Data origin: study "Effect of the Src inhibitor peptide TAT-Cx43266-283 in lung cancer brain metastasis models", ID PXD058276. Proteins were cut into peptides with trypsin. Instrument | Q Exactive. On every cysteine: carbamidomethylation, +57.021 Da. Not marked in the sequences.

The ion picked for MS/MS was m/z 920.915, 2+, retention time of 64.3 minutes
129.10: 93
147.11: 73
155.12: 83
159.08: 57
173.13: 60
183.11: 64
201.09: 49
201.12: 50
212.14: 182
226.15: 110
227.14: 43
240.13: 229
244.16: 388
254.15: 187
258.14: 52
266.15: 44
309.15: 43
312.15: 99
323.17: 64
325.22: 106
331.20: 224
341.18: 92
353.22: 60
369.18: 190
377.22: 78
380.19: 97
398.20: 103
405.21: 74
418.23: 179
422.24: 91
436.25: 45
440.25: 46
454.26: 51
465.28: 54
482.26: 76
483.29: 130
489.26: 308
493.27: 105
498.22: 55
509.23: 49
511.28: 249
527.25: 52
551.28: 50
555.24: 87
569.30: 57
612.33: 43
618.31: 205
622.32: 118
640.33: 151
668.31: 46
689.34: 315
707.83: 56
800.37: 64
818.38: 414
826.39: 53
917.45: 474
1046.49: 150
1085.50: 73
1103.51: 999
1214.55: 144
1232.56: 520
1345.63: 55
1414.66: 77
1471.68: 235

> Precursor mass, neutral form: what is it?
(m/z − 1.00728) × 2 = 1839.815 Da.

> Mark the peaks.
* 147.11 = y1 +K
* 244.16 = y2 +P
* 331.20 = y3 +S
* 418.23 = y4 +S
* 489.26 = y5 +A
* 618.31 = y6 +E
* 689.34 = y7 +A
* 818.38 = y8 +E
* 917.45 = y9 +V
* 1046.49 = y10 +E
* 1103.51 = y11 +G
* 1232.56 = y12 +E
* 159.08 = b2 +AS
* 129.10 = y1-H2O
* 226.15 = y2-H2O
* 227.14 = y2-NH3
* 800.37 = y8-H2O
* 1085.50 = y11-H2O
* 1214.55 = y12-H2O
* 1414.66 = y14-H3PO4
* 707.83 = y14-H3PO4++
* 1471.68 = y15-H3PO4
* 254.15 = b3-H2O
* 398.20 = b5-H3PO4
* 511.28 = b6-H3PO4
* 640.33 = b7-H3PO4
* 826.39 = b9-H3PO4
* 173.13 = int. SL-CO
* 183.11 = int. SL-H2O
* 201.09 = int. EA
* 201.12 = int. SL
* 240.13 = int. SLG-H2O
* 258.14 = int. SLG

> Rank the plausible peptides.
#1 ASLGS(+79.97)LEGEVEAEASSPK (prob. 0.99)

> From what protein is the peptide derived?
AHNAK nucleoprotein (Ahnak, E9Q616), residues 5521 to 5538.

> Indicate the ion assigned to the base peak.
The ion y11 accounts for m/z 1103.51: the last 11 residues (GEVEAEASSPK), charge 1+.

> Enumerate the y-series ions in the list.
y1, y2, y3, y4, y5, y6, y7, y8, y9, y10, y11 and y12.